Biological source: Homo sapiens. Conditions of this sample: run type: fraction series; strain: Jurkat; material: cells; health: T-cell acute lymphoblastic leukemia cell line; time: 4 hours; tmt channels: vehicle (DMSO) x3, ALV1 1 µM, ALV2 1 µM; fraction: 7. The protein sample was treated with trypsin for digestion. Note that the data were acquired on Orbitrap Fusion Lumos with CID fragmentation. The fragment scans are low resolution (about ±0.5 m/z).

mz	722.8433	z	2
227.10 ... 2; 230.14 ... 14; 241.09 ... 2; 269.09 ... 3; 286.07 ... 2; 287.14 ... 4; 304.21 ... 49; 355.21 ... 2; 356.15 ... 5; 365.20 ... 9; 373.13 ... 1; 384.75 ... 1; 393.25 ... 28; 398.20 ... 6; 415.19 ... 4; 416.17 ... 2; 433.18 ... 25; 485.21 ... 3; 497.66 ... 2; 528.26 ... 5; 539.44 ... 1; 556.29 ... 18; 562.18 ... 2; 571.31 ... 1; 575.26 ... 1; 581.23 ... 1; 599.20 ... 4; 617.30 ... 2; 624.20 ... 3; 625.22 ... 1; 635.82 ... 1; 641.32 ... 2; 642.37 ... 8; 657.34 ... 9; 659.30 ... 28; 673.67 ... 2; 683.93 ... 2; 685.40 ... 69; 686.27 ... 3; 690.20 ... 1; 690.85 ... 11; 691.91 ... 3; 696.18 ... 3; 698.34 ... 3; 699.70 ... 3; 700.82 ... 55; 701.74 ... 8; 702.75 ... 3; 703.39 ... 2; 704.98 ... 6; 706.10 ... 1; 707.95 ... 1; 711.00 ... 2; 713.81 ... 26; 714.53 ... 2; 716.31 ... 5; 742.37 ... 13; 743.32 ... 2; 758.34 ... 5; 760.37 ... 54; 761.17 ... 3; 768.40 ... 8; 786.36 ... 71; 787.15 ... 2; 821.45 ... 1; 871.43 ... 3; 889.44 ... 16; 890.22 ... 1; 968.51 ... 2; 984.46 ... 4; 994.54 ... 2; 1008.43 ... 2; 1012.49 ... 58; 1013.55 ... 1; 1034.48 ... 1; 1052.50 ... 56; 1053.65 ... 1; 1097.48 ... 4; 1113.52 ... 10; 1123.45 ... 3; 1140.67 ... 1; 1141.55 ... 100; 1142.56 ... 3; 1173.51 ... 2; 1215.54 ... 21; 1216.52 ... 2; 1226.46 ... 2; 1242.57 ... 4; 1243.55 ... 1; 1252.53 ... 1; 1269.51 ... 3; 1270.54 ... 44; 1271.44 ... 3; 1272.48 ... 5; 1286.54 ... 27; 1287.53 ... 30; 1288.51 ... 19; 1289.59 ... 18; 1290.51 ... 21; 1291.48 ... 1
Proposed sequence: (tmt)-YYETPEEER
ID confidence: 0.99
Theoretical neutral mass: 1443.6721 Da
Intensity explained: 68%
Backbone bonds with an ion: 8 of 8
Protein match: Lysine-specific demethylase 2A (KDM2A, Q9Y2K7)
Position in protein: 129-137
Species: Homo sapiens
Observed mass: 1443.672 Da
Peaks accounted for: b7 1141.55; b4 786.36; b3 685.40; b6 1012.49; y8 1052.50; y6 760.37; y2 304.21; b8 1270.54; y5 659.30; b1 393.25; prec-18^2+ 713.81; y3 433.18; b2 556.29; y7 889.44; y6-18 742.37; a7 1113.52; a1 365.20; a3 657.34; y5-17 642.37; b4-18 768.40; a2 528.26; a6 984.46; y2-17 287.14; a8 1242.57; y3-18 415.19; y7-18 871.43; b7 isotope 1142.56; b3 isotope 686.27; b7-18 1123.45; b8 isotope 1271.44; y4 562.18; y2-18 286.07; b6-18 994.54; y8 isotope 1053.65; b6 isotope 1013.55